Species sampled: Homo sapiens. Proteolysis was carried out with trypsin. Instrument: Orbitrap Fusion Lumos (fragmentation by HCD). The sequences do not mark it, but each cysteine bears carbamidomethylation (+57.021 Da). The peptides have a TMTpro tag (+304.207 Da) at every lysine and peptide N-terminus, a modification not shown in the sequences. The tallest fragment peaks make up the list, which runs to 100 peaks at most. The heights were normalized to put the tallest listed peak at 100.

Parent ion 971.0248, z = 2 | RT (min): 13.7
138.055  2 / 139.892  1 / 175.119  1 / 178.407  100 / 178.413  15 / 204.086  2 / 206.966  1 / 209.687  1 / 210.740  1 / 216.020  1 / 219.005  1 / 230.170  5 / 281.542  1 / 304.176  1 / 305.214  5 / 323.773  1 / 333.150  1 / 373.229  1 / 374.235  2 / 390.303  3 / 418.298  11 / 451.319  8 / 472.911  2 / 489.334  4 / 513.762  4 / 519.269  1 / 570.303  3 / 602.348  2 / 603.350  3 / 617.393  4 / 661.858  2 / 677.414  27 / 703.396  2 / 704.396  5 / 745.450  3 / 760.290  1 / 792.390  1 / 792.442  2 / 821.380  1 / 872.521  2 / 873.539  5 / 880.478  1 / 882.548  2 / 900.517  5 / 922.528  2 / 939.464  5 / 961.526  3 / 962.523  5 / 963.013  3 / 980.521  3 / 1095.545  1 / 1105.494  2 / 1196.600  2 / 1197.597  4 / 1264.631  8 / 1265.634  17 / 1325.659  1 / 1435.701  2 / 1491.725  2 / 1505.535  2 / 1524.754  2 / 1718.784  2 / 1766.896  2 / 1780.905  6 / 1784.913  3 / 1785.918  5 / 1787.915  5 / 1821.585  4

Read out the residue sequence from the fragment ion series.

The precursor m/z of 971.0248 at charge 2+ translates to a neutral mass of 1940.035 Da.

The y ladder begins at 19.018 (water plus a proton) and is read from the C-terminus:
y1 451.319: +432.301 = K(+304.21)
y3 677.414: +226.095 = maybe E + P; order not shown
y4 792.442: +115.028 = D
y6 980.521: +188.079 = maybe G + M, or S + T; order not shown
y7 1095.545: +115.024 = D
y8 1196.600: +101.055 = T
Beyond the last y ion, up to the whole peptide (MH+): 744.44 = a stretch of undetermined residues

Reading from the N-terminal end, the b series starts at a proton (1.007):
b1 418.298: +417.291 = L/I with the terminal +304.21
b2 489.334: +71.036 = A
b3 617.393: +128.059 = Q
b4 745.450: +128.057 = Q
b6 961.526: +216.076 = maybe D + T, or E + S; order not shown
b ion 1264.631: +303.105 = a stretch of undetermined residues
MH+ - H2O - last b ion: 658.40 = a stretch of undetermined residues

What the steps support is LAQQTD{188.079}D{226.095}K; they leave the rest open. Each L may be isoleucine.

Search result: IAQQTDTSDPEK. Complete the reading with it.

188.079 = TS (calculated 188.080)
226.095 = PE (calculated 226.095)
Its calculated mass is 1940.035 Da, and the precursor gives 1940.035.

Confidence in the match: confident
Ion assignments: y1+ (451.319) | y3+ (677.414) | y4+ (792.442) | y6+ (980.521) | y7+ (1095.545) | y8+ (1196.600) | b1+ (418.298) | b2+ (489.334) | b3+ (617.393) | b4+ (745.450) | b6+ (961.526) | b9+ (1264.631) | a1+ (390.303) | whole tag (305.214)